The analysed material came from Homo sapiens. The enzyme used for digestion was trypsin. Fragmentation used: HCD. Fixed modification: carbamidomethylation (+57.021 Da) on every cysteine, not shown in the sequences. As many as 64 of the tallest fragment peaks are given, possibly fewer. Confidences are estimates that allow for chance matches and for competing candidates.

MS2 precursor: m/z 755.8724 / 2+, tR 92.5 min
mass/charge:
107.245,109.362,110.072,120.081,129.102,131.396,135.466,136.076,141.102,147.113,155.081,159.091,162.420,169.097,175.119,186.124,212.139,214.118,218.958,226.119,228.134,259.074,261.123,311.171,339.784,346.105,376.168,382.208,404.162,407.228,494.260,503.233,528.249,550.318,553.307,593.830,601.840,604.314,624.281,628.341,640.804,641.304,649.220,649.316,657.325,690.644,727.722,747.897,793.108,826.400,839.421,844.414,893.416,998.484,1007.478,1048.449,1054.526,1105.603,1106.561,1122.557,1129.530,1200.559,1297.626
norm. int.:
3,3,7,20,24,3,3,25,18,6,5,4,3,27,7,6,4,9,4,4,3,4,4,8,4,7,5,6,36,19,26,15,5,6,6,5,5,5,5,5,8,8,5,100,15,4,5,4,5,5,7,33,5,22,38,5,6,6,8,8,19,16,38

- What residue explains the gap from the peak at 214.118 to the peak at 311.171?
  That is a gap of 97.053, so it matches proline (P) (residue mass 97.053).

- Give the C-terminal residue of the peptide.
  Lysine, i.e. K.

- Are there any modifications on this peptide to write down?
  Modified: yes (carbamylation on the N-terminus).

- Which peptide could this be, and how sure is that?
  * (carb)-GLPAMNNLYSPYK	confident, 99%

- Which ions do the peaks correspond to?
  147.11 [y1], 407.23 [y3], 494.26 [y4], 657.33 [y5], 998.48 [y8], 1129.53 [y9], 1200.56 [y10], 1297.63 [y11], 649.32 [y11 2+], 214.12 [b2], 311.17 [b3], 382.21 [b4], 129.10 [y1-H2O], 640.80 [y11-NH3 2+], 186.12 [a2], 141.10 [int. PA-CO], 169.10 [int. PA], 228.13 [int. NL], 261.12 [int. PY], 641.30 [int. PAMNNL], 136.08 [Imm-Y]

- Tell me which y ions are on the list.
  y1, y3, y4, y5, y8, y9, y10 and y11.